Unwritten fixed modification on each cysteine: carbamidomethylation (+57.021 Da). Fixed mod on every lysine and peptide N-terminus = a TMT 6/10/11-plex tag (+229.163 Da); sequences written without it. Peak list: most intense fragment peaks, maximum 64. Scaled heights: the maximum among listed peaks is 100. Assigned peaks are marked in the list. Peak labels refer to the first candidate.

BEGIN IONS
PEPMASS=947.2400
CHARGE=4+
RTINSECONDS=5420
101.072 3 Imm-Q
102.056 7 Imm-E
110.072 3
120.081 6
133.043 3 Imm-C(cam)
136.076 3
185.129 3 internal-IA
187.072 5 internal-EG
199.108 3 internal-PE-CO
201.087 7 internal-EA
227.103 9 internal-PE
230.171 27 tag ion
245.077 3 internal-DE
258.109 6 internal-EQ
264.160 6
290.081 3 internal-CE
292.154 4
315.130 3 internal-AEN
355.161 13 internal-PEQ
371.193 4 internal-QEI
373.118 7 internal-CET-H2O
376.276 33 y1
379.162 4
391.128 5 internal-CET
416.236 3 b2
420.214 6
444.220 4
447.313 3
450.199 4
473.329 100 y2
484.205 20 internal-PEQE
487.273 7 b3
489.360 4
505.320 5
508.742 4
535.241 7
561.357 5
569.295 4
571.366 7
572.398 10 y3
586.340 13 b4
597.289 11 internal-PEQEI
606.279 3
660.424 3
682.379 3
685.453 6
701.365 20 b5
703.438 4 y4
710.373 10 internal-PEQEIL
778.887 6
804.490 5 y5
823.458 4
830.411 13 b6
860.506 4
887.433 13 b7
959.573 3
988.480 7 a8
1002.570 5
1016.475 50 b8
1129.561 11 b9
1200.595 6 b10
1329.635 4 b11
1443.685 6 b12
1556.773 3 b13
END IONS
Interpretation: GEAVDEGEIAENLPEQEILIQSVCETMVPK
How sure: very strong
PTMs: only the fixed ones | Chemical formula: C157[13C]8H271N37[15N]2O57S2 | Calculated monoisotopic mass: 3784.9157 Da | Error: +4.0 ppm | Explained intensity: 80% | Observed mass: 3784.931 Da

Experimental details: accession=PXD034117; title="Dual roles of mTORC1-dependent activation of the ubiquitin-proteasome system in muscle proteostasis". organism=Mus musculus. Sample conditions: material: skeletal muscle. The protein sample was treated with trypsin for digestion. The spectra were recorded on Q Exactive HF.